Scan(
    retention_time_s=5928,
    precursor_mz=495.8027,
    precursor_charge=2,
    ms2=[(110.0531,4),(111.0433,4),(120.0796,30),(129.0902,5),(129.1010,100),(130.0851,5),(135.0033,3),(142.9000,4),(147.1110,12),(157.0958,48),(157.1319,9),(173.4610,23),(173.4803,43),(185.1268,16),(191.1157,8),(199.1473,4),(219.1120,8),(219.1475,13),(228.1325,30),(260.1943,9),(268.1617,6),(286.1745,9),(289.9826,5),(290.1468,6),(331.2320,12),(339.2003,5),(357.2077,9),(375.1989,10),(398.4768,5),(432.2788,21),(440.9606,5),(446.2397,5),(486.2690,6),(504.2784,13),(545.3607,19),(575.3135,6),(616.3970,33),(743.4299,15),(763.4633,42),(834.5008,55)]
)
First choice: (carb)-IAFAITAIK [fairly confident, 90%]
Mass error: -0.1 ppm; Bonds covered: 8 of 8; Protein: Small ribosomal subunit protein uS13 (ROHU_027140, A0A498MD37); Location: 26-34; Species: Labeo rohita; Stretches of unproven order: none
Interpreted peaks: 147.1110 -> y_1 | 260.1943 -> y_2 | 331.2320 -> y_3 | 432.2788 -> y_4 | 545.3607 -> y_5 | 616.3970 -> y_6 | 763.4633 -> y_7 | 834.5008 -> y_8 | 157.0958 -> b_1 | 228.1325 -> b_2 | 375.1989 -> b_3 | 446.2397 -> b_4 | 130.0851 -> y_1-NH3 | 129.1010 -> a_1 | 157.1319 -> int. AI-CO | 185.1268 -> int. AI | 191.1157 -> int. AF-CO | 219.1120 -> int. AF | 268.1617 -> int. AIT-H2O | 286.1745 -> int. AIT | 290.1468 -> int. AFA | 357.2077 -> int. AITA | 120.0796 -> immonium F

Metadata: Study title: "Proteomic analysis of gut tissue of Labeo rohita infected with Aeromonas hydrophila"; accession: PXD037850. This one is from Labeo rohita. The sample: material: intestine tissue; treatment: vehicle (PBS injection); time: 48 hours post infection. Protein cleavage by trypsin. Instrument: Orbitrap Fusion (fragmentation by HCD).